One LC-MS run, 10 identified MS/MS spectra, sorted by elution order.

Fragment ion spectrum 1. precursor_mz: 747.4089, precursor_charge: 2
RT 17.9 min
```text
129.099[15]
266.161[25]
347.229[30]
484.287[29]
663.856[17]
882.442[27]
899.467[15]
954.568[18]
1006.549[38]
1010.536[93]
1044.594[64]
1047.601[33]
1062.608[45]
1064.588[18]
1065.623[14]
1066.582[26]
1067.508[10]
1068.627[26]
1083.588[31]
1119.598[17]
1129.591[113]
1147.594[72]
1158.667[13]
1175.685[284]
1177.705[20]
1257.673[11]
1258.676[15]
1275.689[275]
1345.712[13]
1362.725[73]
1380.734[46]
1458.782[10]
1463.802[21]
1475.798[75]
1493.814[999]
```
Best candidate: SPRNGLQEKHKSL
Conf.: 0.90
Elemental formula: C63H108N22O20
Ion assignments: 347.229 = y3, 484.287 = y4, 882.442 = b8, 1010.536 = b9, 1147.594 = b10, 1275.689 = b11, 1362.725 = b12, 1129.591 = b10-H2O, 1257.673 = b11-H2O, 1119.598 = a10, 1493.814 = p, 1258.676 = b11-H2O iso1

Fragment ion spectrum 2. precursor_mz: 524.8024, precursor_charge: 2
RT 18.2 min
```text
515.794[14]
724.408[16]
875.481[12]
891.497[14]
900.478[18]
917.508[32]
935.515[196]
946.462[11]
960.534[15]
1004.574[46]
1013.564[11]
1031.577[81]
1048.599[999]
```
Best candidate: APRTPTHRL
Conf.: 0.90
Elemental formula: C45H77N17O12
Ion assignments: 724.408 = y6, 917.508 = b8, 960.534 = y8-NH3, 900.478 = b8-NH3, 515.794 = p-H2O²⁺, 1048.599 = p

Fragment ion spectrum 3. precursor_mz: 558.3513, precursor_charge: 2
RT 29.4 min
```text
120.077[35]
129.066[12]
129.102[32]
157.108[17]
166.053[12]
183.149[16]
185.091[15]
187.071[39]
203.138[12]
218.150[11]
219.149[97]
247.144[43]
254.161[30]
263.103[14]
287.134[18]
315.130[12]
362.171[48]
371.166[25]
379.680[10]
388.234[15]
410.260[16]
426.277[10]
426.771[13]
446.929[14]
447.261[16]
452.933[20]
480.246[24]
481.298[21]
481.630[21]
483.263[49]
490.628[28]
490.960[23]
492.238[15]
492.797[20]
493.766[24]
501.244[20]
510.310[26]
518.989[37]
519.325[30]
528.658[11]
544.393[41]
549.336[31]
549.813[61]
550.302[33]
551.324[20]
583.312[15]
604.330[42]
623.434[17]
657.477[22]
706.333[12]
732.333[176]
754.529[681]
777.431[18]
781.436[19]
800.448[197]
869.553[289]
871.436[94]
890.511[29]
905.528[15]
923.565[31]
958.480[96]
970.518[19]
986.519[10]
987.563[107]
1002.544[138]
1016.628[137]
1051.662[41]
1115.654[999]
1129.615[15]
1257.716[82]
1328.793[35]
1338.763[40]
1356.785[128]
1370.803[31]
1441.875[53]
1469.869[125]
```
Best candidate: VFDPIKRKL
Conf.: 0.99
Elemental formula: C53H90N14O12
Ion assignments: 544.393 = y4, 657.477 = y5, 754.529 = y6, 869.553 = y7, 1016.628 = y8, 247.144 = b2, 362.171 = b3, 426.277 = y7-H2O²⁺, 426.771 = y7-NH3²⁺, 219.149 = a2, 623.434 = int. PIKRK

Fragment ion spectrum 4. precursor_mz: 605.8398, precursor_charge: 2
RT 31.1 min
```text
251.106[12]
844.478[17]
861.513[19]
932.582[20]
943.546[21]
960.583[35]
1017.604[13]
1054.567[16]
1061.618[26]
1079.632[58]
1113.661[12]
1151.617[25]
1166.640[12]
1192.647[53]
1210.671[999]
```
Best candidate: RPRGPSPLVTM
Conf.: 0.90
Elemental formula: C52H91N17O14S
Ion assignments: 251.106 = y2, 1054.567 = y10, 861.513 = b8, 960.583 = b9, 1061.618 = b10, 844.478 = b8-NH3, 943.546 = b9-NH3, 932.582 = a9, 1210.671 = p

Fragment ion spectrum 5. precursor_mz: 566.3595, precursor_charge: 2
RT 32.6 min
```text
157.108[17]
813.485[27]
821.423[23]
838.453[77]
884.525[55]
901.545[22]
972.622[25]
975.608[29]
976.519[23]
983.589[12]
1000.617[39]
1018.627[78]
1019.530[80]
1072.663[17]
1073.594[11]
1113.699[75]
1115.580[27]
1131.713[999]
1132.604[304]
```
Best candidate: RPHRGILAVL
Conf.: 0.90
Elemental formula: C51H90N18O11
Ion assignments: 975.608 = y9, 901.545 = b8, 1000.617 = b9, 813.485 = b7-NH3, 884.525 = b8-NH3, 983.589 = b9-NH3, 972.622 = a9, 1131.713 = p

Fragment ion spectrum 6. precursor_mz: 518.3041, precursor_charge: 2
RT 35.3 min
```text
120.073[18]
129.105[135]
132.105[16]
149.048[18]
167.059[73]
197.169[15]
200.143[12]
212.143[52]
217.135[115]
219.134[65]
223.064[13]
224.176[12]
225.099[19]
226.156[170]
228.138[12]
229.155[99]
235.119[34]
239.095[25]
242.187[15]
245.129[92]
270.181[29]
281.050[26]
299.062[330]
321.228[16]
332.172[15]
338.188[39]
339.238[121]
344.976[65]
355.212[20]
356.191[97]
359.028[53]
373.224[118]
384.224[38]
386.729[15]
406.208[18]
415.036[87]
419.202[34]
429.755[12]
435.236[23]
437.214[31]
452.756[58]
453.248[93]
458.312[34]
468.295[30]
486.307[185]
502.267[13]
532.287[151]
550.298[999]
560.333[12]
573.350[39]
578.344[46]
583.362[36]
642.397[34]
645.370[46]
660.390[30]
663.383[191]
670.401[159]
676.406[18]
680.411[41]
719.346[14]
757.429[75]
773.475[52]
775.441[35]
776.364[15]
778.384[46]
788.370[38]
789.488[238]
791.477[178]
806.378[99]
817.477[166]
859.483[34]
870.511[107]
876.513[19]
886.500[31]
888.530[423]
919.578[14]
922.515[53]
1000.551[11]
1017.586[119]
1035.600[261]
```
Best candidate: FPKIPPHSL
Conf.: 0.99
Elemental formula: C51H78N12O11
Ion assignments: 219.134 = y2, 356.191 = y3, 453.248 = y4, 550.298 = y5, 663.383 = y6, 791.477 = y7, 888.530 = y8, 245.129 = b2, 373.224 = b3, 486.307 = b4, 583.362 = b5, 680.411 = b6, 817.477 = b7, 452.756 = b8²⁺, 435.236 = y4-H2O, 532.287 = y5-H2O, 645.370 = y6-H2O, 773.475 = y7-H2O, 355.212 = b3-H2O, 468.295 = b4-H2O, 886.500 = b8-H2O, 217.135 = a2, 458.312 = a4, 1035.600 = p, 225.099 = int. HS, 226.156 = int. PK, 235.119 = int. PH, 242.187 = int. KI, 332.172 = int. PPH, 339.238 = int. PKI, 419.202 = int. PPHS, 670.401 = int. PKIPPH

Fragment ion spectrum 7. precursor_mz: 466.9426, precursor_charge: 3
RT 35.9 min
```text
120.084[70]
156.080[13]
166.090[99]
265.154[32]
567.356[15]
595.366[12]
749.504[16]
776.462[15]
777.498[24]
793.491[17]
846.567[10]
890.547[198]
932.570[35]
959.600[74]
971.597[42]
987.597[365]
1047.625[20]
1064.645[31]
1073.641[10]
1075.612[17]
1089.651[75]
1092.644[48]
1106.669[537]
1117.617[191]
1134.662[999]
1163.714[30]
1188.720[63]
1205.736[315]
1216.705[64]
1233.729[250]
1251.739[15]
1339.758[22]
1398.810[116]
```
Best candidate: RPRGRAVPPFVF
Conf.: 0.90
Elemental formula: C66H103N21O13
Ion assignments: 265.154 = y2, 793.491 = b7, 890.547 = b8, 987.597 = b9, 1134.662 = b10, 1233.729 = b11, 776.462 = b7-NH3, 1216.705 = b11-NH3, 959.600 = a9, 1106.669 = a10, 1205.736 = a11, 1398.810 = p, 120.084 = immonium F

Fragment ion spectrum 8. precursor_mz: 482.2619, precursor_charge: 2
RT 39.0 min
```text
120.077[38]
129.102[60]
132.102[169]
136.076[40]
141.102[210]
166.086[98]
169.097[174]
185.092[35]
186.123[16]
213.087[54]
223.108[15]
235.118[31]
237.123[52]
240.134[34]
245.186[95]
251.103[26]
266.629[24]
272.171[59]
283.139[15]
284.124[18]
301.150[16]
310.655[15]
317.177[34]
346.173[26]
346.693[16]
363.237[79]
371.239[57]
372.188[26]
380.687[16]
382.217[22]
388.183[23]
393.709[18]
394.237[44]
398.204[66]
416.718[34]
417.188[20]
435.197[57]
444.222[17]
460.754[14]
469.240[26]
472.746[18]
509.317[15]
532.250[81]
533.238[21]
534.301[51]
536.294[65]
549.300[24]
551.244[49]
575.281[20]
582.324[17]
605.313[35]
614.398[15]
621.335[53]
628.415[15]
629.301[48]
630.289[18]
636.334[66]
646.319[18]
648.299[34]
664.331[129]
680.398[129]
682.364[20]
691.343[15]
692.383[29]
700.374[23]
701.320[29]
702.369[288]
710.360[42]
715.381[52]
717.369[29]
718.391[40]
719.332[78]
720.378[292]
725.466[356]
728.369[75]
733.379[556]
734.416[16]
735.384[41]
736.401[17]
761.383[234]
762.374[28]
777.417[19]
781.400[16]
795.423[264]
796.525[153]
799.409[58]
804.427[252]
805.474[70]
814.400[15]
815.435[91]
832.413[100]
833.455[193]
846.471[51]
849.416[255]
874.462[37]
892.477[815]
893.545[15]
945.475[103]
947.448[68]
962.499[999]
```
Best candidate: APDGKSYLL
Conf.: 0.99
Elemental formula: C44H70N10O14
Ion assignments: 132.102 = y1, 245.186 = y2, 680.398 = y6, 795.423 = y7, 892.477 = y8, 169.097 = b2, 284.124 = b3, 469.240 = b5, 719.332 = b7, 832.413 = b8, 777.417 = y7-H2O, 874.462 = y8-H2O, 701.320 = b7-H2O, 141.102 = a2, 691.343 = a7, 804.427 = a8, 301.150 = int. DGK, 388.183 = int. DGKS, 398.204 = int. PDGK, 648.299 = int. PDGKSY, 136.076 = immonium Y
Likely also present: HPAEPPVAF, 2+, precursor 482.75. Ions: 166.086 = y1, 235.118 = b2, 237.123 = y2, 435.197 = b4, 532.250 = b5, 629.301 = b6, 728.369 = b7, 799.409 = b8

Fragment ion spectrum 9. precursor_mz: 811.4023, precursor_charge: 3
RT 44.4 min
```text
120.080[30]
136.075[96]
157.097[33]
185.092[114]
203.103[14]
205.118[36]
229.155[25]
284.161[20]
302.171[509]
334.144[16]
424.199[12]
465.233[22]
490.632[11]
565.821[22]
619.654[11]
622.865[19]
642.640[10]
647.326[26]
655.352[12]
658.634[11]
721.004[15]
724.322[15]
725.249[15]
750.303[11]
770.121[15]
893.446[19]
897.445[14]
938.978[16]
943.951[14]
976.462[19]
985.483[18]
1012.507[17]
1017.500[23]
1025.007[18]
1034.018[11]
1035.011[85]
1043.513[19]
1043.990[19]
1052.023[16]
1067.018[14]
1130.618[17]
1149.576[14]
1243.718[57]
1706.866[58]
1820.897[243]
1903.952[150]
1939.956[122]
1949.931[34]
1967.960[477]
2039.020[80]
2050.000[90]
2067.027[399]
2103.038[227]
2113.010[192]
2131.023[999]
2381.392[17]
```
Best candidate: GPTKRDSKFIISM[+15.9949]NDNFYPSV
Conf.: 0.90
Elemental formula: C108H166N28O34S
Ion assignments: 205.118 = y2, 302.171 = y3, 465.233 = y4, 655.352 = b6, 1130.618 = b10, 565.821 = b10²⁺, 1243.718 = b11, 1706.866 = b15, 1820.897 = b16, 1967.960 = b17, 2131.023 = b18, 284.161 = y3-H2O, 1949.931 = b17-H2O, 2067.027 = b18-CH4SO, 2113.010 = b18-H2O, 2103.038 = a18, 157.097 = int. PS-CO, 185.092 = int. PS, 120.080 = immonium F, 136.075 = immonium Y

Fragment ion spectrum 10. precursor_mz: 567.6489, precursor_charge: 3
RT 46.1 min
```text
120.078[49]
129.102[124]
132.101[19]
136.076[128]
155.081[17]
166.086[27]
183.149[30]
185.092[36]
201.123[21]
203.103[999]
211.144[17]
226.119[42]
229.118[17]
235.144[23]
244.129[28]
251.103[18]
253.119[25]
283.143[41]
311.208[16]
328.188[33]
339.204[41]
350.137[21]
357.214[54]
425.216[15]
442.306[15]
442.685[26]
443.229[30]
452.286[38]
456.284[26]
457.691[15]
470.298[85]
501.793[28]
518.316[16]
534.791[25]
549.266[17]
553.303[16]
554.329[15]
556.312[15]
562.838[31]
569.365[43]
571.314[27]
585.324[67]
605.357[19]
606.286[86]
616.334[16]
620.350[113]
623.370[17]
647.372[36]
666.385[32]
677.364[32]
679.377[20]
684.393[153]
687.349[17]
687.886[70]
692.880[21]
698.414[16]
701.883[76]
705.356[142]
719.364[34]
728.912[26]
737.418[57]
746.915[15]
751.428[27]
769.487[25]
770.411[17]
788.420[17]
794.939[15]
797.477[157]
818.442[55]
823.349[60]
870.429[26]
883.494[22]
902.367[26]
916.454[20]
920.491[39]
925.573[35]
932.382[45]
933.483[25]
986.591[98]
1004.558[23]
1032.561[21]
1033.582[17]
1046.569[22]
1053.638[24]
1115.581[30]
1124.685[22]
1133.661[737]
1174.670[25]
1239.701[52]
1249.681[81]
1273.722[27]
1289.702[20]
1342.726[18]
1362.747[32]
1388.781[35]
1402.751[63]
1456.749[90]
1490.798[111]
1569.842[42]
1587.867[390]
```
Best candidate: LPGALSELSDLHAHKL
Conf.: 0.90
Elemental formula: C76H125N21O23
Ion assignments: 132.101 = y1, 605.357 = y5, 920.491 = y8, 1033.582 = y9, 1362.747 = y12, 1490.798 = y14, 1587.867 = y15, 211.144 = b2, 339.204 = b4, 452.286 = b5, 1569.842 = b15, 616.334 = y11-H2O²⁺, 183.149 = a2, 311.208 = a4

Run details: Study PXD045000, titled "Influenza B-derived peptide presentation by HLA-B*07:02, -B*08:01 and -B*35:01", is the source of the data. organism=Homo sapiens. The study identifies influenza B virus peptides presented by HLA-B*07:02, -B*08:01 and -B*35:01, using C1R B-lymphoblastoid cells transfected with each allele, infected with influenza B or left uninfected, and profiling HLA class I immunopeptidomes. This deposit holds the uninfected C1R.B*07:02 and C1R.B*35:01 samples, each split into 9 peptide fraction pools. Sample details: strain: C1R.B*07:02; material: B-lymphoblastoid cells; genotype: transfected with HLA-B*07:02; treatment: uninfected; extract: HLA class I peptides immunopurified with W6/32 antibody; fraction: pool 7. The workflow contained no protease digestion step. Recorded on Q Exactive.